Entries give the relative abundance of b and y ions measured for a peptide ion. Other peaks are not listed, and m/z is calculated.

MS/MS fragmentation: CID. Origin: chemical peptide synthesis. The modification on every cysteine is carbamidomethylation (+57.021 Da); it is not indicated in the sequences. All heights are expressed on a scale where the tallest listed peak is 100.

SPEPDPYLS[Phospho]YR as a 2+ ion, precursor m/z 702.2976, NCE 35
314.135; 39 b3
338.182; 14 y2
391.168; 16 y5++
411.187; 2 b4
439.694; 13 y6++
497.208; 6 y7++
505.181; 17 y3
526.214; 55 b5
545.734; 13 y8++
610.255; 15 y9++
618.265; 7 y4
623.267; 5 b6
658.782; 100 y10++
781.328; 16 y5
786.330; 3 b7
878.381; 47 y6
899.415; 8 b8
993.408; 24 y7
1090.460; 43 y8
1229.476; 3 b10

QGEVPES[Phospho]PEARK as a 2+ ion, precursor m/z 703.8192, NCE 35
303.214; 1 y2
315.130; 6 b3
374.251; 8 y3
384.176; 1 y6++
414.198; 7 b4
448.697; 13 y7++
497.224; 100 y8++
503.294; 1 y4
511.251; 2 b5
546.758; 11 y9++
600.346; 22 y5
611.279; 11 y10++
630.766; 11 b11++
640.294; 25 b6
767.345; 9 y6
807.292; 1 b7
896.387; 4 y7
904.345; 1 b8
993.440; 28 y8
1092.509; 3 y9
1104.425; 1 b10
1260.526; 2 b11

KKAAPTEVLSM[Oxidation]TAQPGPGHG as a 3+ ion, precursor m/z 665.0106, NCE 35
213.098; 1 y2
261.127; 1 y6++
270.120; 4 y3
328.234; 2 b3
367.172; 5 y4
399.271; 4 b4
411.199; 1 y9++
413.245; 2 b8++
424.194; 3 y5
469.787; 7 b9++
484.716; 2 y10++
513.303; 6 b10++
521.247; 63 y6
528.232; 4 y11++
584.774; 4 y12++
586.821; 7 b11++
597.372; 2 b6
634.309; 11 y13++
637.345; 19 b12++
649.305; 8 y7
672.863; 5 b13++
698.830; 1 y14++
720.342; 6 y8
726.414; 2 b7
736.893; 100 b14++
749.354; 4 y15++
785.419; 4 b15++
797.880; 4 y16++
813.930; 6 b16++
821.390; 7 y9
825.483; 5 b8
833.399; 1 y17++
862.456; 4 b17++
868.917; 4 y18++
890.967; 2 b18++
932.965; 3 y19++
938.567; 6 b9
968.425; 3 y10
1025.599; 2 b10
1055.458; 5 y11
1168.542; 1 y12

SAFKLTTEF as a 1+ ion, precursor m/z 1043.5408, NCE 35
434.240; 9 b4
547.324; 34 b5
610.308; 3 y5
648.372; 30 b6
738.403; 14 y6
749.419; 30 b7
878.462; 100 b8
885.472; 17 y7

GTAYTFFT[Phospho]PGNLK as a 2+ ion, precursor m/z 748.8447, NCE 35
230.114; 1 b3
260.197; 4 y2
355.168; 5 y6++
374.240; 7 y3
393.177; 9 b4
428.702; 4 y7++
431.261; 8 y4
494.225; 16 b5
502.236; 5 y8++
528.314; 73 y5
552.760; 26 y9++
634.292; 32 y10++
641.293; 18 b6
669.810; 9 y11++
709.328; 70 y6
720.334; 100 y12++
788.361; 15 b7
856.396; 61 y7
969.375; 3 b8
1003.465; 54 y8
1066.428; 1 b9
1104.513; 52 y9
1123.450; 4 b10
1237.493; 4 b11
1267.576; 3 y10
1350.577; 3 b12

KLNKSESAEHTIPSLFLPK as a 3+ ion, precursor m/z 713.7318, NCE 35
242.186; 2 b2
244.166; 22 y2
252.663; 2 y4++
286.182; 2 b5++
309.205; 2 y5++
350.703; 2 b6++
352.721; 2 y6++
356.229; 10 b3
357.250; 8 y3
394.219; 2 b7++
401.247; 4 y7++
429.738; 3 b8++
457.789; 4 y8++
484.324; 9 b4
494.259; 4 b9++
504.318; 7 y4
508.313; 6 y9++
562.788; 27 b10++
571.356; 6 b5
576.842; 15 y10++
613.312; 62 b11++
617.402; 7 y5
641.364; 8 y11++
669.854; 46 b12++
676.882; 29 y12++
700.399; 11 b6
704.434; 29 y6
718.381; 6 b13++
720.398; 4 y13++
761.897; 3 b14++
784.920; 7 y14++
787.431; 8 b7
801.487; 100 y7
818.439; 12 b15++
828.436; 8 y15++
858.468; 8 b8
891.973; 20 b16++
892.483; 27 y16++
914.571; 24 y8
948.515; 33 b17++
949.505; 61 y17++
987.511; 23 b9
997.041; 8 b18++
1006.047; 9 y18++
1015.619; 24 y9
1124.569; 3 b10
1152.678; 4 y10
1225.617; 1 b11
1281.720; 3 y11
1338.701; 5 b12

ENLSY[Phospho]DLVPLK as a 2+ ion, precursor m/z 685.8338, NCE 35
244.093; 3 b2
260.197; 2 y2
357.177; 100 b3
456.318; 12 y4
564.291; 8 y9++
569.402; 3 y5
621.312; 1 y10++
802.266; 1 b6
915.350; 3 b7
927.459; 12 y7
1014.418; 48 b8
1127.575; 7 y9
1224.555; 1 b10